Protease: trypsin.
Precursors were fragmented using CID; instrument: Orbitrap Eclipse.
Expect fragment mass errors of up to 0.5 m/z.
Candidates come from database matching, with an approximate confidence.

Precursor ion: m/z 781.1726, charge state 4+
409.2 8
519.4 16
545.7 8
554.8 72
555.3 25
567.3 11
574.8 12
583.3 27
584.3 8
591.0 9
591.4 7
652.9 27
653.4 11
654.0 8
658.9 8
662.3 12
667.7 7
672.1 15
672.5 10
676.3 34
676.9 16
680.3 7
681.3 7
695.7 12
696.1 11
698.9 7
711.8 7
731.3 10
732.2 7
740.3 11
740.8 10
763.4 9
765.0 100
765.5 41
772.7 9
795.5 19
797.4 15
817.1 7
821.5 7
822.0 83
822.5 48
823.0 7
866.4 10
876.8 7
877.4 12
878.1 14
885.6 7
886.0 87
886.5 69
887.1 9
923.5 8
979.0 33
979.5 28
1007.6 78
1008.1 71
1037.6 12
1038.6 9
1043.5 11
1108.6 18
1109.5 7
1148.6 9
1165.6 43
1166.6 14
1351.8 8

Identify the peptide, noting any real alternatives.
(+304.21)-VYLDAGNAGWQNPDALWEPLK(+304.21)R
P(correct): 0.99

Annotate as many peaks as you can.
{"554.8": "b8(2+)", "567.3": "b2", "591.4": "y12(3+)", "653.4": "y13(3+)", "658.9": "y8(2+)", "662.3": "b3-H2O", "676.3": "b10(2+)", "680.3": "b3", "696.1": "y15(3+)", "740.3": "b11(2+)", "765.0": "y10(2+)", "795.5": "b4", "797.4": "b12(2+)", "822.0": "y11(2+)", "866.4": "b5", "886.0": "y12(2+)", "923.5": "b6", "979.0": "y13(2+)", "1007.6": "y14(2+)", "1037.6": "b7", "1038.6": "b7 M+1", "1043.5": "y15(2+)", "1108.6": "b8", "1109.5": "b8 M+1", "1148.6": "b9-NH3", "1165.6": "b9", "1166.6": "b9 M+1", "1351.8": "b10"}

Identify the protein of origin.
Glucanase (KY5_2990c, A0A291Q8X3), residues 206 to 227.

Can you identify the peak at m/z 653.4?
m/z 653.4 is labelled y13(3+), which refers to the last 13 residues (WQNPDALWEPLKR), charge 3+.

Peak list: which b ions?
b2, b3, b4, b5, b6, b7, b8, b9, b10, b11 and b12.